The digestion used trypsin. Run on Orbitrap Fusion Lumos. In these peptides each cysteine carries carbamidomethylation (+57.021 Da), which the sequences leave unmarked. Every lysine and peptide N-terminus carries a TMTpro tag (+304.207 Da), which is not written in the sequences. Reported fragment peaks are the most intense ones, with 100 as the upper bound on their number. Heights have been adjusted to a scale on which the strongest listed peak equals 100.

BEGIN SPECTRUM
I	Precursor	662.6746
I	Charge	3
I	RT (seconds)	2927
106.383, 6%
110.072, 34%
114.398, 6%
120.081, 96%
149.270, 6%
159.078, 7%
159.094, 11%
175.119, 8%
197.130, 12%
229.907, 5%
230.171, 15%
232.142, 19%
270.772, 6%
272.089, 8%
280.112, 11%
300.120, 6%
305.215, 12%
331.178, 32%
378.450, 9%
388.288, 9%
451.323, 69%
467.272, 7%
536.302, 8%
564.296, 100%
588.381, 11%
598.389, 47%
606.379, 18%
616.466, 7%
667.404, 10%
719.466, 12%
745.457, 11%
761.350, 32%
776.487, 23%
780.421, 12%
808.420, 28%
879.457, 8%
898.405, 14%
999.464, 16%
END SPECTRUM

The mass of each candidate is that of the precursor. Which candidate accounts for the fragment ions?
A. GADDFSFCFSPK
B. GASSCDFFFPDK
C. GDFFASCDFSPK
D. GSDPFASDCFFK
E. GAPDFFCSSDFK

Chosen: D (GSDPFASDCFFK).

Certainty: 0.99
Peaks accounted for: 120.081 -> imm. F, 159.078 -> internal AS, 300.120 -> internal SDP, 305.215 -> tag ion, 451.323 -> y(1), 536.302 -> a(3), 564.296 -> b(3), 598.389 -> y(2), 745.457 -> y(3), 780.421 -> a(5), 808.420 -> b(5), 879.457 -> b(6)